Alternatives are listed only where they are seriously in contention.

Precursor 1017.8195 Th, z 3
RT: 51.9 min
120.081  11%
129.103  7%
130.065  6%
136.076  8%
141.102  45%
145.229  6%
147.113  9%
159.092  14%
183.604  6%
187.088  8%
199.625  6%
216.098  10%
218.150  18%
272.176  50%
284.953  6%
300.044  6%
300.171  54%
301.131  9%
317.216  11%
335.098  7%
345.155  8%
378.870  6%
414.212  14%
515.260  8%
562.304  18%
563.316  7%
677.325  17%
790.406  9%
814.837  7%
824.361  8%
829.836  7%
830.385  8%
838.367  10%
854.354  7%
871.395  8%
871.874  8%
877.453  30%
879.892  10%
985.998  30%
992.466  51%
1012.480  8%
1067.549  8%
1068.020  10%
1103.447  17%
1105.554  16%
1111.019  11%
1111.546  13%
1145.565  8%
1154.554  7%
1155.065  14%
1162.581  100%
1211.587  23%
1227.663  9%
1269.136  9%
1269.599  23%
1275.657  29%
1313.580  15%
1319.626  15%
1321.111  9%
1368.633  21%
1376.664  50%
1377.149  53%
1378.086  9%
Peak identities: no assignments
Candidates, best first: no confident match
Neutral mass: 3050.437 Da

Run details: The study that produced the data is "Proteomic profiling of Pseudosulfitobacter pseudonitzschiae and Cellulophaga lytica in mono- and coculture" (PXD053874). Species in the dataset: Cellulophaga lytica and Pseudosulfitobacter pseudonitzschiae. Experimental condition: material: cells from agar colonies; medium: RMAR agar (1.2% agar). Digest: trypsin. Fragmentation: HCD; instrument: Orbitrap Exploris 480.